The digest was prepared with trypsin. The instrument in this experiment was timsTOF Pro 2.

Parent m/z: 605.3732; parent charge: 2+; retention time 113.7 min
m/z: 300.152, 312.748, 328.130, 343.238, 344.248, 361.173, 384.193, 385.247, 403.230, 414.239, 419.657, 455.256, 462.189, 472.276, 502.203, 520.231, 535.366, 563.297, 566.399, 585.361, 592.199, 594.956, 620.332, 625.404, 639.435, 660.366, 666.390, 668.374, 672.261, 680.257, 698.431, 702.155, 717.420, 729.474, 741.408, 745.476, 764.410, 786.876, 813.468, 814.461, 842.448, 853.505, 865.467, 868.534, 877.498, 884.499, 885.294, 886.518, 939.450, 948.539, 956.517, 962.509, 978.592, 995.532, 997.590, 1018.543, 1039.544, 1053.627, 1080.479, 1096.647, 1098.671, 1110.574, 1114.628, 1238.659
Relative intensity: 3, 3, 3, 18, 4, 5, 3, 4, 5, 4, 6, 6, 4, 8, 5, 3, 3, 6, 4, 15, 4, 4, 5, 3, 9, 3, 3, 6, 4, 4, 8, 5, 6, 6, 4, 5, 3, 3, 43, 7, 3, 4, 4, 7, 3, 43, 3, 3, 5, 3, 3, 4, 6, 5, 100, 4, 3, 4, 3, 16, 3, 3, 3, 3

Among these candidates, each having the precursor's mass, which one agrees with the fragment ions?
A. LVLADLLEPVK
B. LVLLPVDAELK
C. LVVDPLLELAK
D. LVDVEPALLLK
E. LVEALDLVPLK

Pick A, LVLADLLEPVK.

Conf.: very strong
Matched peaks:
997.590,y9
813.468,y7
884.499,y8
343.238,y3
1096.647,y10
585.361,y5
472.276,y4
698.431,y6
455.256,y4-17
625.404,b6
300.152,int LAD